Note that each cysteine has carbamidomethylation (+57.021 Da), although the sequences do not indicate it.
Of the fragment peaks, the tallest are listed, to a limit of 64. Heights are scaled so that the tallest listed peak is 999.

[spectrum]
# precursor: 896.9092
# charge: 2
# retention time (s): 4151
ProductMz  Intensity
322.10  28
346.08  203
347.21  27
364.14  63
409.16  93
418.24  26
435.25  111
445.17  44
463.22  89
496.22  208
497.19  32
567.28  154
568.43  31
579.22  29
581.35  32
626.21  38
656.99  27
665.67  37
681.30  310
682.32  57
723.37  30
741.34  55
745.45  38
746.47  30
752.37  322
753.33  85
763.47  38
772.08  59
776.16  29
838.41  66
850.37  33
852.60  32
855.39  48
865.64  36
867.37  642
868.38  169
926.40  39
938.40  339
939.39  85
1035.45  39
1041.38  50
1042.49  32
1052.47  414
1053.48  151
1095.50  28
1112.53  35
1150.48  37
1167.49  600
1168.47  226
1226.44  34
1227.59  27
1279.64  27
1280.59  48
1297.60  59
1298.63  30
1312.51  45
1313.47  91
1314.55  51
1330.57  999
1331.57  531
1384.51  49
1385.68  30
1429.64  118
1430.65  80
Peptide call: YSLVYDNADANASSFR
Certainty: near certain
Not ruled out: none close
Modified residues: none
Formula: C78H113N21O28
Precursor mass error: -1.4 ppm
Share of listed intensity explained: 94%
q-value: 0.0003
Species: Mesomycoplasma hyopneumoniae
Observed mass: 1791.804 Da
Ions assigned: 1330.57: y12; 867.37: y8; 1167.49: y11; 1331.57: y12 M+1; 1052.47: y10; 938.40: y9; 752.37: y7; 681.30: y6; 1168.47: y11 M+1; 496.22: y4; 346.08: b3-H2O; 868.38: y8 M+1; 567.28: y5; 1053.48: y10 M+1; 1429.64: y13; 435.25: a4; 409.16: y3; 1313.47: y12-NH3; 463.22: b4; 939.39: y9 M+1; 753.33: y7 M+1; 1430.65: y13 M+1; 838.41: b7-NH3; 364.14: b3; 1297.60: b12; 682.32: y6 M+1; 741.34: b6; 1314.55: y12-NH3 M+1; 1041.38: b9; 1384.51: b13; 855.39: b7; 1280.59: b12-NH3; 1312.51: y12-H2O; 445.17: b4-H2O; 1035.45: y10-NH3; 926.40: b8; 626.21: b5; 1150.48: y11-NH3; 1112.53: b10; 1226.44: b11; 850.37: y8-NH3; 1042.49: b9 M+1; 497.19: y4 M+1; 568.43: y5 M+1; 1385.68: b13 M+1; 1298.63: b12 M+1; 723.37: b6-H2O; 322.10: y2; 1095.50: b10-NH3; 1279.64: b12-H2O; 1227.59: b11 M+1

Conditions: Species listed for the study: Mesomycoplasma hyopneumoniae 232 and Mycoplasma feriruminatoris. Experimental condition: strain: 232; material: cells; medium: Hayflick medium without glucose with 0.5% sodium pyruvate; time: 48 h growth. Digestion of the proteins employed trypsin. The peptide ions were fragmented by CID; the mass spectrometer was LTQ Orbitrap Velos. The fragment scans are low resolution (about ±0.5 m/z).